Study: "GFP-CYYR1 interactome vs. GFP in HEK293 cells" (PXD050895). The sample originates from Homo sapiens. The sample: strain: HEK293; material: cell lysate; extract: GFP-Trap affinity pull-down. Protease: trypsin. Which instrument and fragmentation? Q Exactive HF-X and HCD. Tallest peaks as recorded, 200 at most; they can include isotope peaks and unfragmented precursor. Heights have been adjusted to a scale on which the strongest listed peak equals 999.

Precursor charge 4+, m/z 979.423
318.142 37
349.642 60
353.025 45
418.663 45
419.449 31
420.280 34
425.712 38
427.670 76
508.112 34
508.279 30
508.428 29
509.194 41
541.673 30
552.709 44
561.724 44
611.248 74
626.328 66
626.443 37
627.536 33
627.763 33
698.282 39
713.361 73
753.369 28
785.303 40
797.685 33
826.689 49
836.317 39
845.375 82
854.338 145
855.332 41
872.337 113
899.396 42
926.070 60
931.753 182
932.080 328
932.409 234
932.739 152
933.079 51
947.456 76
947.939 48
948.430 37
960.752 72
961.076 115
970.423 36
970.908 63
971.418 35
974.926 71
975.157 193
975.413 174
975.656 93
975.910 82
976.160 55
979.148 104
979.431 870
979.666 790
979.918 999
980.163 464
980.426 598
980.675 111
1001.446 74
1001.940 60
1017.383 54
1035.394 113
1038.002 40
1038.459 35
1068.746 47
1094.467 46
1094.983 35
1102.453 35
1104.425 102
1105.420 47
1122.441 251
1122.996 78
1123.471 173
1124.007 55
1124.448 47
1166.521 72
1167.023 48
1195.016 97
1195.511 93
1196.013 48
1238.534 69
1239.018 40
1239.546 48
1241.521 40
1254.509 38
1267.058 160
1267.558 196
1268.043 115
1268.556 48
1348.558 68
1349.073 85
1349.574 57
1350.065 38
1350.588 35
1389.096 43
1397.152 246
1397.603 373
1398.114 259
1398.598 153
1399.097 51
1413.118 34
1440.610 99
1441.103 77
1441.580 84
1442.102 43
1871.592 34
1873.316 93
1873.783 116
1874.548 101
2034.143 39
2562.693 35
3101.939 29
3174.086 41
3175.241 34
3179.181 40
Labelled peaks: 318.142 (internal-PYG); 349.642 (b8++); 425.712 (y8++); 427.670 (b10-H2O++); 509.194 (b11-H2O++); 552.709 (b12-H2O++); 561.724 (b12++); 611.248 (b7); 626.328 (y6); 698.282 (b8); 713.361 (y7); 785.303 (b9); 854.338 (b10-H2O); 872.337 (b10); 899.396 (y27+++); 931.753 (y28+++); 932.080 (y28+++ M+1); 932.409 (y28+++ M+2); 932.739 (y28+++ M+3); 960.752 (y29+++); 974.926 (precursor-H2O++++); 975.157 (precursor-NH3++++); 975.413 (precursor-NH3++++ M+1); 975.656 (precursor-NH3++++ M+2); 975.910 (precursor-NH3++++ M+3); 1001.446 (y20++); 1001.940 (y20++ M+1); 1017.383 (b11-H2O); 1035.394 (b11); 1094.467 (y21++); 1104.425 (b12-H2O); 1105.420 (b12-H2O M+1); 1122.441 (b12); 1122.996 (y22++); 1166.521 (y23++); 1167.023 (y23++ M+1); 1195.016 (y24++); 1195.511 (y24++ M+1); 1196.013 (y24++ M+2); 1238.534 (y25++); 1267.058 (y26++); 1267.558 (y26++ M+1); 1348.558 (y27++); 1389.096 (b28++); 1440.610 (y29++); 1441.103 (y29++ M+1)
Best hit: HGSGSGQSSSYSPYGSGSGWSSSRGPYESGSGHSSGLGHR
Estimated confidence: probable, 90%
Other contenders: none
Chemical formula: C161H232N54O62
Calculated monoisotopic mass: 3913.6661 Da
Backbone bonds with an ion: 18 of 39
From protein: Hornerin (HRNR, Q86YZ3)
Location: 2424-2463
Species: Homo sapiens
Neutral mass: 3913.663 Da
Order not fixed by the main ion series: H1-Q7, S21-E28, S29-G32, S35-R40